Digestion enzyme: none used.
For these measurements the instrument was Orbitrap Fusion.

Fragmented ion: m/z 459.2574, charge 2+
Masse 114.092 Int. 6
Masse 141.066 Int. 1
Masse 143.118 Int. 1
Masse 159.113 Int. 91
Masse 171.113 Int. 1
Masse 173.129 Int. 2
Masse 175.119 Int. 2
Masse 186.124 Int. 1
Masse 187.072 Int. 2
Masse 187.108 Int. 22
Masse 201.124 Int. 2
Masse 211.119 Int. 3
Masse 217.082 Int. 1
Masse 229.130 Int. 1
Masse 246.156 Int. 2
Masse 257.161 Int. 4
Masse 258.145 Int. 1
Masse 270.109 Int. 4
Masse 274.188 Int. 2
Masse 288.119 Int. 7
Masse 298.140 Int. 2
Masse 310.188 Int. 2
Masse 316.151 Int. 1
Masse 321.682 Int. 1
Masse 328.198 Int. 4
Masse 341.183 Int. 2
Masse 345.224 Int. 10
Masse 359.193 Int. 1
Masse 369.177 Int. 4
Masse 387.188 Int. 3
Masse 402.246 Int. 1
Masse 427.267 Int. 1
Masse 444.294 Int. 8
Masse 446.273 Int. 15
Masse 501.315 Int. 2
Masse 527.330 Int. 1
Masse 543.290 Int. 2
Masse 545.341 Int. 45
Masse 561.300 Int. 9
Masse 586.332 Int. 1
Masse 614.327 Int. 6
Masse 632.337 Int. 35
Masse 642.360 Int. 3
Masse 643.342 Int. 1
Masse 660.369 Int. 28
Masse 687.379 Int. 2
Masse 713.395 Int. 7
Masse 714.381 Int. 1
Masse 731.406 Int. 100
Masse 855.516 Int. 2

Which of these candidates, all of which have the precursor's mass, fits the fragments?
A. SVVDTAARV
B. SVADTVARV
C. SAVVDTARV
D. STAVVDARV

Select B (SVADTVARV). The b and y ion matches total 5 for A, 8 for B, 6 for C and 3 for D.

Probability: 99%
Annotation:
143.118,internal-VA-CO
159.113,a2
171.113,internal-VA
173.129,internal-TV-CO
187.072,internal-AD
187.108,b2
201.124,internal-TV
217.082,internal-DT
257.161,y2-NH3
258.145,b3
270.109,internal-ADT-H2O
274.188,y2
288.119,internal-ADT
298.140,internal-DTV-H2O
316.151,internal-DTV
321.682,y6-H2O++
328.198,y3-NH3
345.224,y3
387.188,internal-VADT
427.267,y4-NH3
444.294,y4
527.330,y5-H2O
545.341,y5
642.360,y6-H2O
643.342,y6-NH3
660.369,y6
713.395,y7-H2O
714.381,y7-NH3
731.406,y7